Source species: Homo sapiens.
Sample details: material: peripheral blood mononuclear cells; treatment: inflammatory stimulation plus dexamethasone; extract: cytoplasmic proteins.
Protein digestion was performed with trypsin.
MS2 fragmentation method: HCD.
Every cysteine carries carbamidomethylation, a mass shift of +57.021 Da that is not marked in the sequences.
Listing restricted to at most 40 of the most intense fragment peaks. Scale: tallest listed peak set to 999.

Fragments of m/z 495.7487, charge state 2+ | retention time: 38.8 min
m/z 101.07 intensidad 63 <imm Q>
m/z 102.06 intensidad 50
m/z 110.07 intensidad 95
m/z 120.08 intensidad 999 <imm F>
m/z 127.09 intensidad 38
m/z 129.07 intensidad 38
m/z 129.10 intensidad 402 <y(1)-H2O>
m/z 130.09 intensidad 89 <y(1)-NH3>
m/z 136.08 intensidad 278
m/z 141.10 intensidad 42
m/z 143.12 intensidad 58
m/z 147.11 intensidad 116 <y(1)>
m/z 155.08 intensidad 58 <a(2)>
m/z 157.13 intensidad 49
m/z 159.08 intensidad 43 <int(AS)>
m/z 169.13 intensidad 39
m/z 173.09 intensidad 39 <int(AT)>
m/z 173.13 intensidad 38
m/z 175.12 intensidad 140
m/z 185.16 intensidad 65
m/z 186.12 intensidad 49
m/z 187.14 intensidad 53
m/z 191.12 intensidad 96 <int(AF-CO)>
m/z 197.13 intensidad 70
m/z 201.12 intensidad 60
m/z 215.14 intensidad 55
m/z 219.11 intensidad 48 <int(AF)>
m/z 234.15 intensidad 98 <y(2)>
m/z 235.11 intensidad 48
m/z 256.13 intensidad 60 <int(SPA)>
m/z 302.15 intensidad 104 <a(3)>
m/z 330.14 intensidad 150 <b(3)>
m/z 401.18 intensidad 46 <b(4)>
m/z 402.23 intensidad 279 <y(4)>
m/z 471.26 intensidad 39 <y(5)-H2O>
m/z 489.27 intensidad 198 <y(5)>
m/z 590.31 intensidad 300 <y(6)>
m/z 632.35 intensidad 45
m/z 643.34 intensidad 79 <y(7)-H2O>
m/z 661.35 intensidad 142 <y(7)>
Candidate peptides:
1. [Gln->pyro-Glu]-QAFATSPASK	very high, 99%
Protein match: Rho family-interacting cell polarization regulator 2 (RIPOR2, Q9Y4F9); Protein positions: 161-170; Neutral mass: 989.483 Da; Stretches of unproven order: Q1-F3, P7-A8